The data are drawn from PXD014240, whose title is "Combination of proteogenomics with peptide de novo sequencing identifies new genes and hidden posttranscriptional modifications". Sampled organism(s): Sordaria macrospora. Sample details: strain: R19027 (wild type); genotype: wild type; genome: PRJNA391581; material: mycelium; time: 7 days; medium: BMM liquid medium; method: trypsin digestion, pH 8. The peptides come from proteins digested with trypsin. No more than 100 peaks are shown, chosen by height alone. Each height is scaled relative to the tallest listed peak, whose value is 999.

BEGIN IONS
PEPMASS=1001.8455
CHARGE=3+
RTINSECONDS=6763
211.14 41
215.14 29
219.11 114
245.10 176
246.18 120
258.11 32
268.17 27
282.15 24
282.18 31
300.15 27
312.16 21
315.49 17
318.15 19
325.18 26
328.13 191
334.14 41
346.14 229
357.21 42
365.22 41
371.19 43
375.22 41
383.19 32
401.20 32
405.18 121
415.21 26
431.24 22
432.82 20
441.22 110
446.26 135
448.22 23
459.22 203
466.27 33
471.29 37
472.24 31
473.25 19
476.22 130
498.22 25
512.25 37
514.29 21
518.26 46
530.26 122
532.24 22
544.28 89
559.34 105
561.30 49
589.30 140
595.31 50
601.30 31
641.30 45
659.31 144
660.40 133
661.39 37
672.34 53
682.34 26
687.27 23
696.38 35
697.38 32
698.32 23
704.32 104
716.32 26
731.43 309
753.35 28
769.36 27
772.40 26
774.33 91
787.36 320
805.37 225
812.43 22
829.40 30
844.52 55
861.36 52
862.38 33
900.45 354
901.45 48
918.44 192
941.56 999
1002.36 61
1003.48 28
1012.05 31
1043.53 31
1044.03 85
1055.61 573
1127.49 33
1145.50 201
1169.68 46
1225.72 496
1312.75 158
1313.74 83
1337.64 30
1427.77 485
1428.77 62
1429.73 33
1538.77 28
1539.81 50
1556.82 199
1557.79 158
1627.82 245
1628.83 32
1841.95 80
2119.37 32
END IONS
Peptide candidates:
  AFADALDTIPM[Oxidation]TLAEN[Deamidated]SGLNPIATLAEVK (high)
PTMs: oxidation on M11 and deamidation on N16
Formula: C132H215N31O46S
Theoretical neutral mass: 3002.5158 Da
Precursor mass error: -0.4 ppm
Bonds covered: 22 of 28
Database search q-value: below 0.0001
Protein: T-complex protein 1 subunit epsilon (SMACR_06155, A0A8S8ZFU0)
Residues: 455-483
Taxon: Sordaria macrospora
Order not shown by the fragments: A1-F2, A3-D4, P10-M11, T12-L13, G18-L19, V28-K29
Fragment annotation: y_2 = 246.18, y_3 = 375.22, y_4 = 446.26, y_5 = 559.34, y_6 = 660.40, y_7 = 731.43, y_8 = 844.52, y_9 = 941.56, y_9(2+) = 471.29, y_10 = 1055.61, y_12 = 1225.72, y_13 = 1312.75, y_14 = 1427.77, y_15 = 1556.82, y_16 = 1627.82, y_18 = 1841.95, y_20(2+) = 1043.53, b_2 = 219.11, b_4 = 405.18, b_5 = 476.22, b_6 = 589.30, b_7 = 704.32, b_8 = 805.37, b_9 = 918.44, y_3-H2O = 357.21, y_15-H2O = 1538.77, y_15-NH3 = 1539.81, b_8-H2O = 787.36, b_9-H2O = 900.45, b_14-H2O = 1429.73, a_5 = 448.22, a_6 = 561.30, int(IP) = 211.14, int(TI) = 215.14, int(PM[Oxidation]) = 245.10, int(ADA) = 258.11, int(PIA) = 282.18, int(DAL) = 300.15, int(LNP) = 325.18, int(PM[Oxidation]T-H2O) = 328.13, int(FAD) = 334.14, int(PM[Oxidation]T) = 346.14, int(ADAL) = 371.19, int(ALDT) = 401.20, int(TIPM[Oxidation]) = 459.22, int(PM[Oxidation]TLA) = 530.26, int(PM[Oxidation]TLAE) = 659.31, b_9-H2O iso1 = 901.45, y_13 iso1 = 1313.74, y_14 iso1 = 1428.77, y_16 iso1 = 1628.83